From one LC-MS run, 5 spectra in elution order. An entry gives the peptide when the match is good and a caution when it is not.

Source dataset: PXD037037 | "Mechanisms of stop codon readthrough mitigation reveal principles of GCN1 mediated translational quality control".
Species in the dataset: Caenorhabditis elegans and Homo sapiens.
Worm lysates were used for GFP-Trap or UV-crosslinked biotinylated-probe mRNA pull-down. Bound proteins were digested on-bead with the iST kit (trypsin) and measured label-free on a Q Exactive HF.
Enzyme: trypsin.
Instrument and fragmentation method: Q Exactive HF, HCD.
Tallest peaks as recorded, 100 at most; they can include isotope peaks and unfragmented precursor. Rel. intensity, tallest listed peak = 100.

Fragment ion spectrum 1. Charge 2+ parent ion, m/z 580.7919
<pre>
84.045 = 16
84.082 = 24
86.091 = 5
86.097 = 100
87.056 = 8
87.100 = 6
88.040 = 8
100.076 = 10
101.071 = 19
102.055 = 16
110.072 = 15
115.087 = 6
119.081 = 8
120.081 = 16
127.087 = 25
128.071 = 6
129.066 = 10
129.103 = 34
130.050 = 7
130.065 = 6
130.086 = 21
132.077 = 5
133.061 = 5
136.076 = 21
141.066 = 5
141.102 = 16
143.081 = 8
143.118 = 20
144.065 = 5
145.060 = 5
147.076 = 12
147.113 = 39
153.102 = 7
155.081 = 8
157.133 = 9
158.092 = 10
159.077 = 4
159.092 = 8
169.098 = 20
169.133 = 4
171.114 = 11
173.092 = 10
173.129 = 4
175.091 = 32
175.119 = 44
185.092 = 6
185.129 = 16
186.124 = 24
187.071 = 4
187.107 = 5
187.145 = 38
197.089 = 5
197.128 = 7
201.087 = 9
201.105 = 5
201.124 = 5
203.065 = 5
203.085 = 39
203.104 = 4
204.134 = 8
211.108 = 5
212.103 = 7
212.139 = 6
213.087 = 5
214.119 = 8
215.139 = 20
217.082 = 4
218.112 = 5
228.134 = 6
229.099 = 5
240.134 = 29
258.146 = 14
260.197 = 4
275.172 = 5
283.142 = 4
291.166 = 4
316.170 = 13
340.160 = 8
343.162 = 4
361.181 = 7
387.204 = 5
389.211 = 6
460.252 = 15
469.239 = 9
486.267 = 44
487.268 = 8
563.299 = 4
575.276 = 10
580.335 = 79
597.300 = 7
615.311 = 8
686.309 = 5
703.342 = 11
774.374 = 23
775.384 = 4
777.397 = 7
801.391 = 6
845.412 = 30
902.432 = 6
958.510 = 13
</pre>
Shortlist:
- AMLAAQDVADR, 0.99
Identified fragments: 84.045 is imm. Q-NH3, 86.097 is imm. L/I, 87.100 is imm. L/I iso1, 88.040 is imm. D, 101.071 is imm. Q, 158.092 is y1-NH3, 175.091 is a2, 175.119 is y1, 203.085 is b2, 316.170 is b3, 343.162 is y6-H2O++, 361.181 is y3, 387.204 is b4, 460.252 is y4, 575.276 is y5, 686.309 is y6-NH3, 703.342 is y6, 774.374 is y7, 775.384 is y7 iso1, 845.412 is y8, 958.510 is y9

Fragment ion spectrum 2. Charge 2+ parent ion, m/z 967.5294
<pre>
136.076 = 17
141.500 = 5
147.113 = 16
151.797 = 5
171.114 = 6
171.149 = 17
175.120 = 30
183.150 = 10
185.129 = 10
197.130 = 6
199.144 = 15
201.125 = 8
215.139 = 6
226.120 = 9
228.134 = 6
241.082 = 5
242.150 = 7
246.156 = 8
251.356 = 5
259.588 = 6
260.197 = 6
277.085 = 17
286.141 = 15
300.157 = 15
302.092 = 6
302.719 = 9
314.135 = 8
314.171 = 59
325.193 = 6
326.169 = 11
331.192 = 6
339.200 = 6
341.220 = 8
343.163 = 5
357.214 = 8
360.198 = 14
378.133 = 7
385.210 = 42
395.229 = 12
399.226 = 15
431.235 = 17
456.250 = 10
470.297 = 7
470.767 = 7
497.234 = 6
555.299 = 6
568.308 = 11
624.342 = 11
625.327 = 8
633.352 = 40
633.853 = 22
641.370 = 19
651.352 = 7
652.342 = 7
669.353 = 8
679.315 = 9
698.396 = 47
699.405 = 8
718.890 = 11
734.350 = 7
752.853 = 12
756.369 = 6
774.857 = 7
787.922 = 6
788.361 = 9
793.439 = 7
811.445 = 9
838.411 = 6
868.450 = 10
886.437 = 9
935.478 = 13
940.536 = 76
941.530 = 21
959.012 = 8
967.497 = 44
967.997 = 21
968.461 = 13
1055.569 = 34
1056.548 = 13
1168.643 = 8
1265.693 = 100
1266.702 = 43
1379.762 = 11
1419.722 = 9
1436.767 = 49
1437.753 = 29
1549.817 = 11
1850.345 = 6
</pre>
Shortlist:
- VVDALGNPIDGK[+57.0215]GPIANAR, 0.75
Identified fragments: 171.114 is int. LG, 171.149 is a2, 175.120 is y1, 185.129 is int. AL, 199.144 is b2, 242.150 is int. ALG, 246.156 is y2, 286.141 is int. VDA, 300.157 is int. DAL, 314.171 is b3, 326.169 is int. PID, 339.200 is int. GPIA, 357.214 is a4, 360.198 is y3, 385.210 is b4, 399.226 is int. VDAL, 431.235 is y4, 470.767 is y9++, 568.308 is int. PIDGK[+57.0215], 624.342 is y6-NH3, 625.327 is int. PIDGK[+57.0215]G, 633.352 is y12++, 633.853 is y12++ iso1, 641.370 is y6, 651.352 is b7-H2O, 652.342 is b7-NH3, 669.353 is b7, 698.396 is y7, 699.405 is y7 iso1, 718.890 is y14++, 787.922 is b16++, 868.450 is y17++, 940.536 is y9, 959.012 is precursor-NH3++, 1055.569 is y10, 1168.643 is y11, 1265.693 is y12, 1266.702 is y12 iso1, 1379.762 is y13, 1419.722 is y14-NH3, 1436.767 is y14, 1549.817 is y15

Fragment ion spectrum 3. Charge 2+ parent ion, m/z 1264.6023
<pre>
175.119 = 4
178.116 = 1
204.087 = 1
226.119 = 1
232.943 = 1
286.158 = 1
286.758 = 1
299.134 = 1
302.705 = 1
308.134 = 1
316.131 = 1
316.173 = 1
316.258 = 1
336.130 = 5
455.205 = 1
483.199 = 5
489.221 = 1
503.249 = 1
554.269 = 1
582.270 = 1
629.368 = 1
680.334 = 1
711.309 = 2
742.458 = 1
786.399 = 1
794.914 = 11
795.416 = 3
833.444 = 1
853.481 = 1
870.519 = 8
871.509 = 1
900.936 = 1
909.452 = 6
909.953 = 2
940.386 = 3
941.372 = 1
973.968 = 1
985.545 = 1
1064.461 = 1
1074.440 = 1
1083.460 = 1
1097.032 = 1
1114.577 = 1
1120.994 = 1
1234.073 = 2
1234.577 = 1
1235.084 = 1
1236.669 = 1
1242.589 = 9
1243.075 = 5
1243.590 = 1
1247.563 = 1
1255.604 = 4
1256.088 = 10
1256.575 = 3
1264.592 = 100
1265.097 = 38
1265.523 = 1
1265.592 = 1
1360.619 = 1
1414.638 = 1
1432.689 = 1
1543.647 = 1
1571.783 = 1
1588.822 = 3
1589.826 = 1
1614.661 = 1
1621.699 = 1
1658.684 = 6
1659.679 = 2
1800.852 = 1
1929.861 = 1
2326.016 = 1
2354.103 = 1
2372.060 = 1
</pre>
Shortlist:
- TN[-17.0265]HFVEGGDFGNREDQINNLLR, 0.70
Identified fragments: 175.119 is y1, 308.134 is a3, 336.130 is b3, 455.205 is a4, 483.199 is b4, 554.269 is a5, 582.270 is b5, 629.368 is y5, 711.309 is b6, 742.458 is y6, 786.399 is y13-NH3++, 794.914 is y13++, 795.416 is y13++ iso1, 853.481 is y7-NH3, 870.519 is y7, 900.936 is y16-NH3++, 909.452 is y16++, 909.953 is y16++ iso1, 940.386 is b9, 973.968 is y17++, 985.545 is y8, 1064.461 is b19++, 1097.032 is y19++, 1114.577 is y9, 1120.994 is b20++, 1255.604 is precursor-H2O++, 1256.088 is precursor-NH3++, 1414.638 is b13, 1543.647 is b14, 1571.783 is y13-NH3, 1588.822 is y13, 1589.826 is y13 iso1, 1658.684 is b15, 1659.679 is b15 iso1, 1800.852 is y16-NH3, 2354.103 is b21

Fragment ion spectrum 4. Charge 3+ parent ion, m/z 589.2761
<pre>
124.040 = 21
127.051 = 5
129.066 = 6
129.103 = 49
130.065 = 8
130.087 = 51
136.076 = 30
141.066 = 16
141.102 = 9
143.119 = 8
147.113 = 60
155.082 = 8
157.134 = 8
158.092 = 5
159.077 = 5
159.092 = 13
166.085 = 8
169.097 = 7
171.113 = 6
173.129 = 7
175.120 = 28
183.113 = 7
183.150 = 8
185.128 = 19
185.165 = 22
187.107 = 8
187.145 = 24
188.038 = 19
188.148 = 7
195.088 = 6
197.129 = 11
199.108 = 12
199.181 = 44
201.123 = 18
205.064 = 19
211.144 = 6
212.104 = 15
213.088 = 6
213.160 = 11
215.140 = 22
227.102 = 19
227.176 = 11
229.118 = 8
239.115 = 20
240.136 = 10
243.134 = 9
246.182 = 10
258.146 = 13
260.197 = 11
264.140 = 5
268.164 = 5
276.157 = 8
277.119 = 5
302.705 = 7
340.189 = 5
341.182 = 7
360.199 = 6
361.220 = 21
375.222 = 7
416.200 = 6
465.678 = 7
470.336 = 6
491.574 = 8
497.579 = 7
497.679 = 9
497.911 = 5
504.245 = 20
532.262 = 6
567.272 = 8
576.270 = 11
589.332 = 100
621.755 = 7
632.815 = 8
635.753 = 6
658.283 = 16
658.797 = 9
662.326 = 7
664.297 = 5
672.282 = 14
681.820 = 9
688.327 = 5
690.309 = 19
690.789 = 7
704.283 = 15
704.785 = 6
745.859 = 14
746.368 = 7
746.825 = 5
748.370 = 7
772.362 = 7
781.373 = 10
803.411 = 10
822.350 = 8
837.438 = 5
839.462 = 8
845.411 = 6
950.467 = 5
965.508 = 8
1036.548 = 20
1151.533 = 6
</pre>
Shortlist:
- GM[+15.9949]APELPEDLYHLVK plus a calcium ion in place of two protons (+37.947 Da), site not determined, 0.90
Identified fragments: 129.103 is y1-H2O, 130.087 is y1-NH3, 136.076 is imm. Y, 141.066 is b2-CH4SO, 147.113 is y1, 205.064 is b2, 212.104 is b3-CH4SO, 246.182 is y2, 497.579 is y12+++, 497.911 is y12+++ iso1, 567.272 is y9-H2O++, 576.270 is y9++, 632.815 is y10++, 688.327 is y11-H2O++, 704.283 is b12++, 704.785 is b12++ iso1, 745.859 is y12++, 772.362 is y13-H2O++, 781.373 is y13++, 1151.533 is y9

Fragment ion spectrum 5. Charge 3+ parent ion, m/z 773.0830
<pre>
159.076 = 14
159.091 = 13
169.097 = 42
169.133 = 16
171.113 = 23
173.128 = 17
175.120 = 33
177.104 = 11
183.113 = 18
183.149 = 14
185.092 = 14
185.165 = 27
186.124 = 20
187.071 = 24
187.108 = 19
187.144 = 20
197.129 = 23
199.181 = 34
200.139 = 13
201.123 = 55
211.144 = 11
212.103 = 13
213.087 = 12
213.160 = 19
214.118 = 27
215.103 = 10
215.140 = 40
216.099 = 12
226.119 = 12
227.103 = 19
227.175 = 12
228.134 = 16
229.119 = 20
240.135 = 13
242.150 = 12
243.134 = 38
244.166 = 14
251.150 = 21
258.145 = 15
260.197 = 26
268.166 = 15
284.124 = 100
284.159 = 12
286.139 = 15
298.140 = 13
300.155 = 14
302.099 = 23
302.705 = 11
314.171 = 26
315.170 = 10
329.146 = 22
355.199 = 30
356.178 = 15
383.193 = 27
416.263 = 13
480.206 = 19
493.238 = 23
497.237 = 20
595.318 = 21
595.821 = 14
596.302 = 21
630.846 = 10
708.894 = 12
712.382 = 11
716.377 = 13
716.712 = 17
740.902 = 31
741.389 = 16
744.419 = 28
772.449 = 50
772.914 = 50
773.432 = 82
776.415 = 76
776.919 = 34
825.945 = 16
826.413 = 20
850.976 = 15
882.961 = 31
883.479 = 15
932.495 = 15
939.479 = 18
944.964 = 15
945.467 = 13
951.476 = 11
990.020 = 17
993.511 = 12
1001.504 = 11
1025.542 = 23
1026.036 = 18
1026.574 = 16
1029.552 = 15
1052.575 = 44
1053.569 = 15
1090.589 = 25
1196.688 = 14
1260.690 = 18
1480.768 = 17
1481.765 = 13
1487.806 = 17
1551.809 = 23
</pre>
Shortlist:
- GLPADVNVAGYGLSLERPTM[+15.9949]IK, 0.90
- GLPADVNVAGYGLSLERP[+15.9949]TMIK, 0.10
The fragments leave the site open.
Identified fragments for the leading candidate: 171.113 is b2, 228.134 is int. VAG, 240.135 is int. GLS-H2O, 258.145 is int. GLS, 260.197 is y2, 268.166 is b3, 284.124 is int. PAD, 286.139 is int. ADV, 329.146 is int. DVN, 383.193 is int. PADV, 497.237 is int. PADVN, 596.302 is int. PADVNV, 630.846 is y11++, 708.894 is y13-CH4SO++, 712.382 is y12++, 716.377 is y20+++, 716.712 is y20+++ iso1, 740.902 is y13++, 744.419 is y6-NH3, 776.415 is y14++, 776.919 is y14++ iso1, 825.945 is y15++, 882.961 is y16++, 932.495 is y17++, 990.020 is y18++, 1025.542 is y19++, 1026.036 is y19++ iso1, 1090.589 is y9, 1196.688 is y11-CH4SO, 1260.690 is y11, 1480.768 is y13, 1481.765 is y13 iso1, 1551.809 is y14